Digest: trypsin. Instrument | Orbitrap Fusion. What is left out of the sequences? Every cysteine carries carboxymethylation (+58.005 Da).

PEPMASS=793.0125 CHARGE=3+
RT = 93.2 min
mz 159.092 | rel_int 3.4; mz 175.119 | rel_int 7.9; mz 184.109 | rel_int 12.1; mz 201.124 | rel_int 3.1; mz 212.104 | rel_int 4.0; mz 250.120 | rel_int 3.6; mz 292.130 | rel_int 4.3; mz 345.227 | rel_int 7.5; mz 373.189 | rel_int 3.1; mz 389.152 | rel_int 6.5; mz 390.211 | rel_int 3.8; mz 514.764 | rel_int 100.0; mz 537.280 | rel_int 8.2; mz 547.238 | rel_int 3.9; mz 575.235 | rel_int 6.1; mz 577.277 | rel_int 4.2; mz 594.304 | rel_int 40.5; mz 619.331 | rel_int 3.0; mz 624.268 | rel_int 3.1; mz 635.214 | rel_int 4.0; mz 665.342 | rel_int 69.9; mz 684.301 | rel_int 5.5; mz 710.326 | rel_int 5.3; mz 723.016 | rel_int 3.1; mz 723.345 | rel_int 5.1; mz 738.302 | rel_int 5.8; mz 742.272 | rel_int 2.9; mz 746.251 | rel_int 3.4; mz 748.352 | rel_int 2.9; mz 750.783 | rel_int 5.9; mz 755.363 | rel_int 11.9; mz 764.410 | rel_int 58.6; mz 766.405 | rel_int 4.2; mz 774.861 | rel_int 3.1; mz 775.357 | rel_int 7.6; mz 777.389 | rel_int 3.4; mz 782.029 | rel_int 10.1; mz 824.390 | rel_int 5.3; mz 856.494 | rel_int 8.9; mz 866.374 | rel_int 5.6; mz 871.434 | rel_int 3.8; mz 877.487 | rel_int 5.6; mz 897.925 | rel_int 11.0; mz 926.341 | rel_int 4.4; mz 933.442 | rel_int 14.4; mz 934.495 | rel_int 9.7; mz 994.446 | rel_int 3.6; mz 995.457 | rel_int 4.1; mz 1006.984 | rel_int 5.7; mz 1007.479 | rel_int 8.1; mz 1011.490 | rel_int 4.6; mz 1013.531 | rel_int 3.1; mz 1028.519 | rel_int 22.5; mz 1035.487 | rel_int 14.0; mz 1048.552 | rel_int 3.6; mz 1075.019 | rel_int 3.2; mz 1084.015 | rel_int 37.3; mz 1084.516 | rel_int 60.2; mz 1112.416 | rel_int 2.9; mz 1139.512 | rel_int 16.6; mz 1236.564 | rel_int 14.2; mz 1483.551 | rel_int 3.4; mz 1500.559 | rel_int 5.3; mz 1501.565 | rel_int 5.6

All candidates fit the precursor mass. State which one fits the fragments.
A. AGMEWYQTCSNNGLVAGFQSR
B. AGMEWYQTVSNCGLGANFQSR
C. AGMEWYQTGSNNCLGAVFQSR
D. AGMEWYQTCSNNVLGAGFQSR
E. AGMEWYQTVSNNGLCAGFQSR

Option A, AGMEWYQTCSNNGLVAGFQSR. Matched b and y ion counts: 12 for A, 6 for B, 9 for C, 10 for D and 8 for E.

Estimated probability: 99%
Explained peaks:
y1 175.119
y3 390.211
y4 537.280
y5 594.304
y6 665.342
y7 764.410
y8 877.487
y10 1048.552
b4 389.152
b5 575.235
b6 738.302
b13 1500.559
y3-NH3 373.189
y5-NH3 577.277
b13-NH3 1483.551
a5 547.238
W immonium 159.092
b13 iso1 1501.565